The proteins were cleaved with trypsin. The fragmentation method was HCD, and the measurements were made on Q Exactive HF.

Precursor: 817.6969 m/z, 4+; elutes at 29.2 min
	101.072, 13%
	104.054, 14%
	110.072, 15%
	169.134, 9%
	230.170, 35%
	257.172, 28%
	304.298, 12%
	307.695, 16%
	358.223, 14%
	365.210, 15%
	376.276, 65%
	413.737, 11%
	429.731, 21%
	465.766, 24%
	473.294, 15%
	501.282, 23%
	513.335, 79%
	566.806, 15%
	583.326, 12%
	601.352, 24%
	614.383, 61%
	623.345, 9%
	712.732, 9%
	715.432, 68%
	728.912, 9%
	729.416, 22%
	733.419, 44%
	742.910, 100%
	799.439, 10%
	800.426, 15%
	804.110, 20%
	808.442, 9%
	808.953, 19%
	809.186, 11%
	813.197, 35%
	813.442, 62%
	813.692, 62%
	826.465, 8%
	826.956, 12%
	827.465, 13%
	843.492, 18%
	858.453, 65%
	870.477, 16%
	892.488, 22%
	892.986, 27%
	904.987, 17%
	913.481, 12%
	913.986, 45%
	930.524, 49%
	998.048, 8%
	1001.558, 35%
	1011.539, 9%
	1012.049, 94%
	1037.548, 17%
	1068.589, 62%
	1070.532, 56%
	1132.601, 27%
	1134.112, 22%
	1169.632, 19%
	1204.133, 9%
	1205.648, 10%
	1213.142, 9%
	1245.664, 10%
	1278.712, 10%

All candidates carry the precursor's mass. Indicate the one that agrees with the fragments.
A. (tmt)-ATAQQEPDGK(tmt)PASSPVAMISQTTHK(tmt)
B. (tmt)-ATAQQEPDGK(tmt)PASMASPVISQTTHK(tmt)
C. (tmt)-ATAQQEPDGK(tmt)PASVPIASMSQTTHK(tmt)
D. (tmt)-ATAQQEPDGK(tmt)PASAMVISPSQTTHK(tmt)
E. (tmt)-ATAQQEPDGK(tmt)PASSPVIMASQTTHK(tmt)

The answer is (tmt)-ATAQQEPDGK(tmt)PASSPVIMASQTTHK(tmt), option E.

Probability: 99%
Annotation: 376.276 (y1) | 513.335 (y2) | 257.172 (y2 2+) | 614.383 (y3) | 307.695 (y3 2+) | 715.432 (y4) | 358.223 (y4 2+) | 843.492 (y5) | 930.524 (y6) | 465.766 (y6 2+) | 1001.558 (y7) | 501.282 (y7 2+) | 1132.601 (y8) | 566.806 (y8 2+) | 623.345 (y9 2+) | 808.442 (y13 2+) | 892.488 (y15 2+) | 733.419 (y17 3+) | 804.110 (y19 3+) | 473.294 (b3) | 601.352 (b4) | 729.416 (b5) | 858.453 (b6) | 1070.532 (b8) | 742.910 (b10 2+) | 826.956 (b12 2+) | 870.477 (b13 2+) | 913.986 (b14 2+) | 1012.049 (b16 2+) | 1068.589 (b17 2+) | 1134.112 (b18 2+) | 1169.632 (b19 2+) | 1213.142 (b20 2+) | 826.465 (y5-NH3) | 413.737 (y5-NH3 2+) | 799.439 (y13-H2O 2+) | 904.987 (b14-H2O 2+) | 1204.133 (b20-H2O 2+) | 813.197 (prec-H2O 4+) | 813.442 (prec-NH3 4+) | 101.072 (immonium Q) | 104.054 (immonium M) | 110.072 (immonium H) | 230.170 (whole tag) | 813.692 (prec-NH3 4+ M+1) | 827.465 (b12 2+ M+1) | 892.986 (y15 2+ M+1)